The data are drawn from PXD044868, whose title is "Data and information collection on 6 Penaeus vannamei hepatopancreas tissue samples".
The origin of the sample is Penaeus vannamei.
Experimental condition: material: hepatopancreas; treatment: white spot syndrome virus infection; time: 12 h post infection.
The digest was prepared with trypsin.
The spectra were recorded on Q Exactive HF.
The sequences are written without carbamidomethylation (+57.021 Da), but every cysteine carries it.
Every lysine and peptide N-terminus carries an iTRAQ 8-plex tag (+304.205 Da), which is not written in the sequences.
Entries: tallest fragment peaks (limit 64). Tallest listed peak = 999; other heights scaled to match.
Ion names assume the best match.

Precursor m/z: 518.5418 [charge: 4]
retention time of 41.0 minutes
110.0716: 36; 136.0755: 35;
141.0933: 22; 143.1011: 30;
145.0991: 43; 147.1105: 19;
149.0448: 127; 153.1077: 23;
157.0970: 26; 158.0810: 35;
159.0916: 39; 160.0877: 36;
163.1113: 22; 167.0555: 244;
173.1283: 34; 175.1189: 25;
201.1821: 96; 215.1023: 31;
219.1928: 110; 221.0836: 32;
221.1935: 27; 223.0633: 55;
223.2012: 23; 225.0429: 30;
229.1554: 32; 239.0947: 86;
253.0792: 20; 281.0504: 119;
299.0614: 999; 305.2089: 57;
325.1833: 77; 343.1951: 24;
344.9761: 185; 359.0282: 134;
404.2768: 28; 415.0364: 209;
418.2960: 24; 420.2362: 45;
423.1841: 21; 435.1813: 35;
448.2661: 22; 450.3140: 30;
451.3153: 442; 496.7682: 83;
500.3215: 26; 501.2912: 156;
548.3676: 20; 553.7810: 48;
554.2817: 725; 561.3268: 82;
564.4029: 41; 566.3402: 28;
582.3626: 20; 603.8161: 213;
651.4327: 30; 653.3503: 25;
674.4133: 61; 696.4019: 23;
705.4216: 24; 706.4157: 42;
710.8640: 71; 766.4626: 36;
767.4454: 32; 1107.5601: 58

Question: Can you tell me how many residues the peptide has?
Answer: 13 residues long.

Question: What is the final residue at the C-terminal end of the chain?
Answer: K, that is, lysine.

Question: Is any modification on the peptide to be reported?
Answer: No modifications to list.

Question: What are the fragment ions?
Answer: 451.32 y1, 564.40 y2, 651.43 y3, 766.46 y4, 496.77 b6²⁺, 1107.56 b7, 554.28 b7²⁺, 603.82 b8²⁺, 653.35 b9²⁺, 710.86 b10²⁺

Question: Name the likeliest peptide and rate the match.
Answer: RSESLDDVVDSIK (99%)

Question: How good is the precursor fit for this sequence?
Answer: The theoretical value, m/z 518.5427, yields a relative error of -1.8 ppm.

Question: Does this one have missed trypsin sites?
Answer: 1, on the C-terminal side of R1.

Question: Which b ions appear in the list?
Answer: b6, b7, b8, b9 and b10.